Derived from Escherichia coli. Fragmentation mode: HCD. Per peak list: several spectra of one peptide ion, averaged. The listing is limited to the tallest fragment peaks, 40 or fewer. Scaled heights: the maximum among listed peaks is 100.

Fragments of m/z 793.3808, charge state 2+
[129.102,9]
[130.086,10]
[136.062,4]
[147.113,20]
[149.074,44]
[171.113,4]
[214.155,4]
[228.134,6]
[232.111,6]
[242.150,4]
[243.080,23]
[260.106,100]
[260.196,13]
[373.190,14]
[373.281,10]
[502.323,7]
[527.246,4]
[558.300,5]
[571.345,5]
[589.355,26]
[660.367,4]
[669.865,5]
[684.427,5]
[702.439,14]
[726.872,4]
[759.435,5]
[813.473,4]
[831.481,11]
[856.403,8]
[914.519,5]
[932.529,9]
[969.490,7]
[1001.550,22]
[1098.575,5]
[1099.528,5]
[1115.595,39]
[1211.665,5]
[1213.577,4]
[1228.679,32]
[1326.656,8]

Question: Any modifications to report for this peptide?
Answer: Yes, the following: phosphorylation on S5.

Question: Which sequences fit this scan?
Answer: MQLNS(ph)TEISELIK, very likely; else MQLNST(ph)EISELIK, long shot

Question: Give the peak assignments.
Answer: 147.113 -> y(1), 260.196 -> y(2), 373.281 -> y(3), 502.323 -> y(4), 589.355 -> y(5), 702.439 -> y(6), 831.481 -> y(7), 932.529 -> y(8), 1099.528 -> y(9), 1213.577 -> y(10), 1326.656 -> y(11), 260.106 -> b(2), 373.190 -> b(3), 129.102 -> y(1)-18, 130.086 -> y(1)-17, 571.345 -> y(5)-18, 684.427 -> y(6)-18, 813.473 -> y(7)-18, 914.519 -> y(8)-18, 1001.550 -> y(9)-98, 1115.595 -> y(10)-98, 558.300 -> y(10)-98(2+), 1228.679 -> y(11)-98, 243.080 -> b(2)-17, 232.111 -> a(2), 214.155 -> int QL-28, 228.134 -> int LN, 242.150 -> int QL